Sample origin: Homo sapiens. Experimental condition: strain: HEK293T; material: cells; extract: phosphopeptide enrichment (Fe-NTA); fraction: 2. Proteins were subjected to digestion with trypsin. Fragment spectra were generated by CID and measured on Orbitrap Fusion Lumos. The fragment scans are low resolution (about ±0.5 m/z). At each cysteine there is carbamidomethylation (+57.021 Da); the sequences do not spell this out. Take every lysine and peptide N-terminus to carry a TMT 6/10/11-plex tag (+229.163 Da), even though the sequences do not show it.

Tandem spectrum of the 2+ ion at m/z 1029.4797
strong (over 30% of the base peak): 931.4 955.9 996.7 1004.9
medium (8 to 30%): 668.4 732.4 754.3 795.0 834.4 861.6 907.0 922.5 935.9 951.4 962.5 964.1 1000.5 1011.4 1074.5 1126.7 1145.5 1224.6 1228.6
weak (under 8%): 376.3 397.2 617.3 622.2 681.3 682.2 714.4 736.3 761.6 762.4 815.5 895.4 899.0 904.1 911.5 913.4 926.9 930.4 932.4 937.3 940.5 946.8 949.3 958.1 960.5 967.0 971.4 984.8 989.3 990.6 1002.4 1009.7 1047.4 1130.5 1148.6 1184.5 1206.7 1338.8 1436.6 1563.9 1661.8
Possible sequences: {"S[+79.9663]PQPDPVDT[+79.9663]PASTK": "moderate", "S[+79.9663]PQPDPVDTPAS[+79.9663]TK": "very low", "S[+79.9663]PQPDPVDTPAST[+79.9663]K": "very low"}
The doubt is over which residue is modified.
From protein: Proliferation marker protein Ki-67 (MKI67, P46013); Taxon: Homo sapiens; Observed mass: 2056.945 Da
Annotation under the best match: {"y1": 376.3, "b1": 397.2, "y4-H2O": 617.3, "b3": 622.2, "y5-H2O": 714.4, "y5": 732.4, "b5-H3PO4": 736.3, "y6-H3PO4": 815.5, "b5": 834.4, "y6-H2O": 895.4, "y7-H3PO4": 930.4, "b6": 931.4, "y7-NH3": 1011.4, "b8-H3PO4": 1047.4, "y9-H3PO4": 1126.7, "b8": 1145.5, "y9-H2O": 1206.7, "y9": 1224.6, "b9-H3PO4": 1228.6, "y11-H3PO4": 1338.8, "y11": 1436.6, "y13-H3PO4": 1563.9, "y13": 1661.8}